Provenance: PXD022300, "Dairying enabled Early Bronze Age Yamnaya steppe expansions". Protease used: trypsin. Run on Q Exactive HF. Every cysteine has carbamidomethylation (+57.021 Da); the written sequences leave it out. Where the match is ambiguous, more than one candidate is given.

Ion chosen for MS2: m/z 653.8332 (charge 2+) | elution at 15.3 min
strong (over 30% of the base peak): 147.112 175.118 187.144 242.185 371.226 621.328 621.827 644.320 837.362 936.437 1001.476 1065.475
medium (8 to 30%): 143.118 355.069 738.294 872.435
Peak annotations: 147.11 -> y1; 242.19 -> b2; 371.23 -> b3; 621.83 -> precursor-CH4SO 2+; 738.29 -> y6; 837.36 -> y7; 872.44 -> y8-CH4SO; 936.44 -> y8; 1001.48 -> y9-CH4SO; 1065.48 -> y9
Leading candidate: LKEVVEDM[Oxidation]Q[Deamidated]AK (90%)
Mods: oxidation on M8 and deamidation on Q9; Chemical formula: C55H95N13O21S; Theoretical neutral mass: 1305.6486 Da; Error: +2.5 ppm; Bond coverage: 5 of 10; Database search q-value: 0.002; Order not shown by the fragments: L1-K2, E6-A10